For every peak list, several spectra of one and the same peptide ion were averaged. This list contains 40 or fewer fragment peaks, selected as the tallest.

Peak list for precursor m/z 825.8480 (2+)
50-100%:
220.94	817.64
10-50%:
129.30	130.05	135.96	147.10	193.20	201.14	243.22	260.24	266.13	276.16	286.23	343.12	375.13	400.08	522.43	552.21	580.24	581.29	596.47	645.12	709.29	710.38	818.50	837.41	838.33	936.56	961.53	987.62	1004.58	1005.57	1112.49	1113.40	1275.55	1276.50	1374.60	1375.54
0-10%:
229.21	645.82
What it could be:
1) C[+57.0215]DSPHEQC[+57.0215]DYVIK (99%)
Mods: carbamidomethylation on C1 and carbamidomethylation on C8; Chemical formula: C68H103N19O25S2
Fragment ions: 135.96 is immonium Y | 147.10 is y1 | 243.22 is y2-NH3 | 260.24 is y2 | 276.16 is b2 | 522.43 is y4 | 596.47 is y9++ | 645.12 is y10++ | 837.41 is b7-NH3 | 1374.60 is b11-NH3 | 1375.54 is y11

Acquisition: Sample from Zea mays. Fragmentation | HCD. MS2 resolution: low (0.5 m/z tolerance).